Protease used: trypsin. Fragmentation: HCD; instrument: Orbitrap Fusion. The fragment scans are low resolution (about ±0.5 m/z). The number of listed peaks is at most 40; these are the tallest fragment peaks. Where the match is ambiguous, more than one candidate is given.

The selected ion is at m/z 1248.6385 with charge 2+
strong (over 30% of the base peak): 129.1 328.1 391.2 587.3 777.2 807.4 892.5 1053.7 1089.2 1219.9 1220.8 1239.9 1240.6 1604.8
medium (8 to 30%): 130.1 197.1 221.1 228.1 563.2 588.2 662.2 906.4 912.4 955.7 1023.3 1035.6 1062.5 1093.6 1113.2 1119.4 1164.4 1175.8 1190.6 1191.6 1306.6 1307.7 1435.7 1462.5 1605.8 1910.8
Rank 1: GYVKDVDDGLKAAEEVGYPVMIK
Match confidence: 99%
Modified residues: none; Precursor error: +0.3 ppm; Share of listed intensity explained: 68%; Bond coverage: 16 of 22; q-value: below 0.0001; Taxon: Mus musculus; Neutral mass: 2495.262 Da; Residues whose order the peaks leave open: K4-D5, G9-L10, G17-Y18, P19-V20, M21-I22
Peak identities: y1-H2O = 129.1, b2 = 221.1, y3 = 391.2, b5 = 563.2, y5 = 587.3, y5 M+1 = 588.2, b6 = 662.2, b7 = 777.2, y7 = 807.4, b8 = 892.5, y8 = 906.4, b18²⁺ = 955.7, y9 = 1035.6, b20²⁺ = 1053.7, b10 = 1062.5, y20²⁺ = 1089.2, y10 = 1164.4, b22²⁺ = 1175.8, b11 = 1190.6, b11 M+1 = 1191.6, y22²⁺ = 1219.9, p-H2O²⁺ = 1239.9, y12 = 1306.6, y15 = 1604.8, y15 M+1 = 1605.8